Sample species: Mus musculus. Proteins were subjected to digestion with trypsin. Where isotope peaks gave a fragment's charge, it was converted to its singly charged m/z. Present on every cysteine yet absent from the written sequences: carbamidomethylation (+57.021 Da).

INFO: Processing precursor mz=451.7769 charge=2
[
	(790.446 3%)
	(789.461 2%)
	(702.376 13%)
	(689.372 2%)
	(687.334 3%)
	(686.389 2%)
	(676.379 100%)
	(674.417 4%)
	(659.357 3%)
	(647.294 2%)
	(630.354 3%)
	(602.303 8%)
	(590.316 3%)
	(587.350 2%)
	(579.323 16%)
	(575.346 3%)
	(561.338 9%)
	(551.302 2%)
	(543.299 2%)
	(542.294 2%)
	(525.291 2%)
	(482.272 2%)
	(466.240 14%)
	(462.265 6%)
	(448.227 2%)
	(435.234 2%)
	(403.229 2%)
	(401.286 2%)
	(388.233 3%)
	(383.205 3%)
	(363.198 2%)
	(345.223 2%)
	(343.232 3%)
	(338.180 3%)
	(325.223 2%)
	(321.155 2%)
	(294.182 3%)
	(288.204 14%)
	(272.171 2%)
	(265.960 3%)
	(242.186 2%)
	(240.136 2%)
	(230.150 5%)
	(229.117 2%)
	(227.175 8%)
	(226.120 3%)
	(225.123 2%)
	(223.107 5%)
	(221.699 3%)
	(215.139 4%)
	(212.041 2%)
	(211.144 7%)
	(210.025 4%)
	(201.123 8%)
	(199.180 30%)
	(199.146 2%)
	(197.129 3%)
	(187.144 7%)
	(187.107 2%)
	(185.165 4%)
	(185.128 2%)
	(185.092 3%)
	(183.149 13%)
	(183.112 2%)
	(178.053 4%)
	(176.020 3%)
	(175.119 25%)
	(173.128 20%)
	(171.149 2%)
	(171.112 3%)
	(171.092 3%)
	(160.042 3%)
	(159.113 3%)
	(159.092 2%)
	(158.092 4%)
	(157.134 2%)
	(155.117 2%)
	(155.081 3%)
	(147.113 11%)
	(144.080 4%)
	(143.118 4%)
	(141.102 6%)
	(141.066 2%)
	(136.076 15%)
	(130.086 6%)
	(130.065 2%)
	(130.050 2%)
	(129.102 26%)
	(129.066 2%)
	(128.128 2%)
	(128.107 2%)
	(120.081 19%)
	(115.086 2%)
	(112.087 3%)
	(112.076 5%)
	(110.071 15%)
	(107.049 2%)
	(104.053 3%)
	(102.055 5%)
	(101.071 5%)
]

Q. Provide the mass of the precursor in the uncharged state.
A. The neutral mass is 901.539 Da, from (m/z − 1.00728) × 2.

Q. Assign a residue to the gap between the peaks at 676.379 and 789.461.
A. They sit 113.082 apart, and that matches leucine or isoleucine (L/I) (residue mass 113.084).

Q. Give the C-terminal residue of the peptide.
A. R, that is, arginine.

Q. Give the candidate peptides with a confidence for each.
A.
1. ILPLQYR [98%]

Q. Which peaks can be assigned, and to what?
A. y5 676.379, a2 199.180, y1 175.119, y4 579.323, immonium Y 136.076, y3 466.240, b2 227.175, immonium Q 101.071, y1-17 158.092, immonium R-17 112.087, y2 338.180, y5-17 659.357, y6 789.461, y2-17 321.155, y3-18 448.227

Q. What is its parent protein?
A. Beta-galactosidase-1-like protein 3 (Glb1l3, A2RSQ1), residues 184 to 190.

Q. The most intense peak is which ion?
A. The peak at m/z 676.379 is assigned to y5, which represents the last 5 residues (PLQYR), charge 1+.

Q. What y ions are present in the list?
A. y1, y2, y3, y4, y5 and y6.